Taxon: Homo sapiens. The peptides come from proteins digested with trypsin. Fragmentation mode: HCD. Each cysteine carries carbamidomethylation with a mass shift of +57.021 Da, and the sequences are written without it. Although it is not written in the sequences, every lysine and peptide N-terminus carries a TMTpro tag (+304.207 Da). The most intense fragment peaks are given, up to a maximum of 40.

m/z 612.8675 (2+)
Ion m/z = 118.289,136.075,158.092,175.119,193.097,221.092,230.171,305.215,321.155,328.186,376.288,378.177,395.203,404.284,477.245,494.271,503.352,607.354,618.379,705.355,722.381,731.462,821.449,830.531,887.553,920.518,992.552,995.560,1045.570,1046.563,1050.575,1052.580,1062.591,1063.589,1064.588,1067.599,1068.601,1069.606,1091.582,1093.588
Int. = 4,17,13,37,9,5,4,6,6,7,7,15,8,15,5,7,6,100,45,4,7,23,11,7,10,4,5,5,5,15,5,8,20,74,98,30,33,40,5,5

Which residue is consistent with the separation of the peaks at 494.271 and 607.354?
A residue mass of 113.084, that of leucine or isoleucine (L/I), matches the observed gap of 113.083.

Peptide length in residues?
Length: 8 residues.

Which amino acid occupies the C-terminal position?
R = arginine.

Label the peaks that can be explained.
136.075 (imm(Y)), 158.092 (y1-NH3), 175.119 (y1), 193.097 (int(GY-CO)), 221.092 (int(GY)), 305.215 (whole tag), 321.155 (y2-NH3), 328.186 (int(VDL)), 376.288 (a1), 378.177 (y3-NH3), 395.203 (y3), 404.284 (b1), 477.245 (y4-NH3), 494.271 (y4), 503.352 (b2), 607.354 (y5), 618.379 (b3), 705.355 (y6-NH3), 722.381 (y6), 731.462 (b4), 821.449 (y7), 830.531 (b5), 887.553 (b6)

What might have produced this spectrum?
VVDLVGYR (very strong, 99%)

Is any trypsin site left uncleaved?
No site was missed.

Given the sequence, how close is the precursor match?
By calculation the m/z is 612.8672, which means an error of +0.5 ppm.